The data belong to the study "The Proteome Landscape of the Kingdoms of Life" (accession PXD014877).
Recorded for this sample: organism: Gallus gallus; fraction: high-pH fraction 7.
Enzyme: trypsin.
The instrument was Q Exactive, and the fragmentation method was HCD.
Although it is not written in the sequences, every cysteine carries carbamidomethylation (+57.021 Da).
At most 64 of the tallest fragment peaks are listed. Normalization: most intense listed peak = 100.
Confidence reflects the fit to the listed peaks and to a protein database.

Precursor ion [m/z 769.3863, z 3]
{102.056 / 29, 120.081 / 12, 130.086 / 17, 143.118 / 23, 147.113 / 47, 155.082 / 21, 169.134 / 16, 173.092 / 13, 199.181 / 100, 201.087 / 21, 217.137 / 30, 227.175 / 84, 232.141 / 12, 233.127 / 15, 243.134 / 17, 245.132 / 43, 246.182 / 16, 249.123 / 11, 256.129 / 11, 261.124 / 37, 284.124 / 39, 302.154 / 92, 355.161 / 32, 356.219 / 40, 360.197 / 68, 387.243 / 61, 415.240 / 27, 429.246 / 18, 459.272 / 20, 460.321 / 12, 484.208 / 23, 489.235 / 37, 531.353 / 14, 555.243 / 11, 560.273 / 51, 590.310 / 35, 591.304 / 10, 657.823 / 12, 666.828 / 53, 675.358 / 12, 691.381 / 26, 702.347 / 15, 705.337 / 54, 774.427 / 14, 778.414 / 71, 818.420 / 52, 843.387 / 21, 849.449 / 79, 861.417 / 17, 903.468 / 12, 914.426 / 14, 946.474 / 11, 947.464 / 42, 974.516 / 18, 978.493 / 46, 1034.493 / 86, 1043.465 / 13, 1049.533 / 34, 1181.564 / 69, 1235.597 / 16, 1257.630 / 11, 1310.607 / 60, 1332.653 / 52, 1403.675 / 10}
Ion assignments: y1 +K at 147.113, y2 +V at 246.182, y4 +TL at 460.321, y5 +A at 531.353, y6 +C at 691.381, y7 +S at 778.414, y8 +A at 849.449, y9 +E at 978.493, y10 +A at 1049.533, y12 +GE at 1235.597, y13 +P at 1332.653, y13^2 at 666.828, y14 +A at 1403.675, y14^2 at 702.347, y18^2 at 946.474, b2 +LM at 245.132, b3 +G at 302.154, b4 +I at 415.240, b6 +PY at 675.358, b7 +V at 774.427, b8 +E at 903.468, b9 +A at 974.516, b12 +PGE at 1257.630, y1-17 at 130.086, y13-18^2 at 657.823, a2 at 217.137, a4 at 387.243, PGE internal at 284.124, EAPG internal at 355.161, PGEAE internal at 484.208, PYVE internal at 489.235, PGEAEA internal at 555.243, PYVEA internal at 560.273, imm E at 102.056
Interpretation: LMGIPYVEAPGEAEASCATLVK (0.99)
Mass error: +1.6 ppm; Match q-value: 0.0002; Protein: Flap endonuclease 1 (FEN1, Q5ZLN4)